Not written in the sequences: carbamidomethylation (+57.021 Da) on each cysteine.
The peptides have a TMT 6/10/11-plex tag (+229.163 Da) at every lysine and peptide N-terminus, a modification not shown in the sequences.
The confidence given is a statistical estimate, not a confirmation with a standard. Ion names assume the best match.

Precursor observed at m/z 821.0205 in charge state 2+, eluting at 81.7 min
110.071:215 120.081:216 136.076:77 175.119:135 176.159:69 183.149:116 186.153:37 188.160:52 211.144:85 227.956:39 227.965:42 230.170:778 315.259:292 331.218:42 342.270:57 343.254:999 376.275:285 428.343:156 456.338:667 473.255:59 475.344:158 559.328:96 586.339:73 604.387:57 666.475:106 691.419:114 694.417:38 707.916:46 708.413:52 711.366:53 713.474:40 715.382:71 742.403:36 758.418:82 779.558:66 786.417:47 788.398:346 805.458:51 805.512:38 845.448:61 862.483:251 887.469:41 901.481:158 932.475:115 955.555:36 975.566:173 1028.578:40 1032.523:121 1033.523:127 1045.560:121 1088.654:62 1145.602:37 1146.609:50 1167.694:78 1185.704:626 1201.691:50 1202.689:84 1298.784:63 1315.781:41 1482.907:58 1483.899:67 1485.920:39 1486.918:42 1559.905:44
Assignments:
- int IP-CO, 183.15
- int IP, 211.14
- whole tag, 230.17
- a1, 315.26
- b1, 343.25
- y1, 376.28
- a2, 428.34
- b2, 456.34
- y2, 475.34
- y3, 604.39
- b4, 666.48
- y4, 691.42
- b5, 779.56
- y5, 805.46
- y6, 862.48
- y7, 975.57
- y8, 1088.65
- y9-H2O, 1167.69
- y9, 1185.70
- y10, 1298.78
Ranking:
1. LIPLLGNSEVK	99%
Chemical formula: C70[13C]8H135N15[15N]2O20; Monoisotopic mass: 1640.0278 Da; Bond coverage: 10 of 10; Organism: Drosophila melanogaster; Observed mass: 1640.026 Da; Order not fixed by the main ion series: none

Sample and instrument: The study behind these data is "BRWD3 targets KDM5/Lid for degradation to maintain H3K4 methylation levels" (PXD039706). The sample originates from Drosophila melanogaster. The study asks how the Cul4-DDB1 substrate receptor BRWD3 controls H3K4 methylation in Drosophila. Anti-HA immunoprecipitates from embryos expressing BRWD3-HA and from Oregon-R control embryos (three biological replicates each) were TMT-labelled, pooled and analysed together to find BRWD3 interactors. The protease used was trypsin. The fragmentation method was HCD, and the measurements were made on Orbitrap Fusion.